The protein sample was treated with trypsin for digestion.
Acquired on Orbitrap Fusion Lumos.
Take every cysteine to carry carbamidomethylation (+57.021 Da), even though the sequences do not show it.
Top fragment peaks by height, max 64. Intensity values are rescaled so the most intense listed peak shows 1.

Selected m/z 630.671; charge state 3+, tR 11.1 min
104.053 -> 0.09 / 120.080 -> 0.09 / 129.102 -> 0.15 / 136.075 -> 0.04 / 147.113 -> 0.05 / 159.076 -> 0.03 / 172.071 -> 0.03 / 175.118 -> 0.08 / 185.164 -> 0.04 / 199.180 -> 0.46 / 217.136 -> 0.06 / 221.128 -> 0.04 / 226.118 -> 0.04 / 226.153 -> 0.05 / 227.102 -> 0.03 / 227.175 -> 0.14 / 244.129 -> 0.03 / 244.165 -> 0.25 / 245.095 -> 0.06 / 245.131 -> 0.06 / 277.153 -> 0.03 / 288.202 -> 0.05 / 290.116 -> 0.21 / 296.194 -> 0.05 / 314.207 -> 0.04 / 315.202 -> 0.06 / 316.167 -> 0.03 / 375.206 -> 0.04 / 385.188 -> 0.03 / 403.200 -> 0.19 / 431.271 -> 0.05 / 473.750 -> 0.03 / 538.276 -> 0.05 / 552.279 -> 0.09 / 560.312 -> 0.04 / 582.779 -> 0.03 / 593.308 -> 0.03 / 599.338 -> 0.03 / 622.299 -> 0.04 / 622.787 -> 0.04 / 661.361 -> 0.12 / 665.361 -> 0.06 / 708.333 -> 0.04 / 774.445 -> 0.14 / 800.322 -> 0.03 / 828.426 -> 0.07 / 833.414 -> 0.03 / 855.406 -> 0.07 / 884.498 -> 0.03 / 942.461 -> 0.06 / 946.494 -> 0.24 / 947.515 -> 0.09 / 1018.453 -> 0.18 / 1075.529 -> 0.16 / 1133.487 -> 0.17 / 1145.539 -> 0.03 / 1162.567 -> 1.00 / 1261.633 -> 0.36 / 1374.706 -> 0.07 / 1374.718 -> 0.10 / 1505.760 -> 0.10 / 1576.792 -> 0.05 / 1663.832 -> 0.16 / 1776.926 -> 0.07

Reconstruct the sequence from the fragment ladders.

A neutral mass of 1888.991 Da follows from the precursor at m/z 630.671 with charge 3+.

The y series goes from the C-terminus, and its starting value is water plus a proton (19.018):
y1 175.118: +156.100 = R
y3 431.271: +256.153 = a gap, perhaps K + Q
y4 560.312: +129.041 = E
y5 661.361: +101.049 = T
y6 774.445: +113.084 = L/I
y8 946.494: +172.049 = a gap, perhaps D + G
y9 1075.529: +129.035 = E
y10 1162.567: +87.038 = S
y11 1261.633: +99.066 = V
y12 1374.718: +113.085 = L/I
y13 1505.760: +131.042 = M
y14 1576.792: +71.032 = A
y15 1663.832: +87.040 = S
y16 1776.926: +113.094 = L/I
Step from the last y ion to MH+: 113.07 = L/I

Start at 1.007 (a proton) and follow the b series from the N-terminus:
b2 227.175: +226.168 = tentatively L/I + L/I
b3 314.207: +87.032 = S

The steps fix LLSAMLVSE(172.049 Da)LTE(256.153 Da)R, where a mass stands for residues that they leave open. Mass does not tell L from I, so L stands for either.

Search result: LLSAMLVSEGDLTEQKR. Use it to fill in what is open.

GD accounts for the 172.049 gap (calc. 172.048).
QK accounts for the 256.153 gap (calc. 256.154).
The peptide's calculated mass is 1888.993 Da.

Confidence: 0.99
Assignments:
ion	m/z
Imm-M	104.053
internal SA	159.076
y1	175.118
a2	199.180
internal ML-CO	217.136
b2	227.175
internal ML	245.131
internal SAM	290.116
b3-H2O	296.194
b3	314.207
internal AML	316.167
internal LSAM	403.200
y3	431.271
y8(2+)	473.750
y9(2+)	538.276
y4	560.312
y5	661.361
y6	774.445
y8	946.494
y9	1075.529
y10-NH3	1145.539
y10	1162.567
y11	1261.633
y12	1374.718
y13	1505.760
y14	1576.792
y15	1663.832
y16	1776.926